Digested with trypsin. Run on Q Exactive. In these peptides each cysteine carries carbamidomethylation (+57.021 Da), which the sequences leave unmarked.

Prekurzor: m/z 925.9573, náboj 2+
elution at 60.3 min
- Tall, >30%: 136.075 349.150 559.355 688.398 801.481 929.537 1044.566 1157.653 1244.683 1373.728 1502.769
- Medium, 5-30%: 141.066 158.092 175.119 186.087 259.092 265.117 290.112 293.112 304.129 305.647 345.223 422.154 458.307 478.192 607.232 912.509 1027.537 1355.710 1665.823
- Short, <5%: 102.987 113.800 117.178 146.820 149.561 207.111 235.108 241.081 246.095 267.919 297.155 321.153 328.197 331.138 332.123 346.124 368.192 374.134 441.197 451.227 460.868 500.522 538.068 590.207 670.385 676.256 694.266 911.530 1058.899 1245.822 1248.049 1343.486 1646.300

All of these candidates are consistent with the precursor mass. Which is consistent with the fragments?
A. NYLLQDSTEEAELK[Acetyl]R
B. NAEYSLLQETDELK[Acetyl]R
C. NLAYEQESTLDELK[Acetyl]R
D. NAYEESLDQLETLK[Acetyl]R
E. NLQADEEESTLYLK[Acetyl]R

D

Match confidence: secure
Assigned peaks:
- 136.075: immonium Y
- 158.092: a2
- 175.119: y1
- 186.087: b2
- 207.111: int. AY-CO
- 235.108: int. AY
- 241.081: int. EE-H2O
- 259.092: int. EE
- 265.117: int. YE-CO
- 293.112: int. YE
- 321.153: a3
- 328.197: y2-NH3
- 331.138: b3-H2O
- 332.123: b3-NH3
- 345.223: y2
- 346.124: int. EES
- 349.150: b3
- 422.154: int. YEE
- 458.307: y3
- 478.192: b4
- 559.355: y4
- 590.207: b5-NH3
- 607.232: b5
- 670.385: y5-H2O
- 676.256: b6-H2O
- 688.398: y5
- 694.266: b6
- 801.481: y6
- 911.530: y7-H2O
- 912.509: y7-NH3
- 929.537: y7
- 1027.537: y8-NH3
- 1044.566: y8
- 1157.653: y9
- 1244.683: y10
- 1355.710: y11-H2O
- 1373.728: y11
- 1502.769: y12
- 1665.823: y13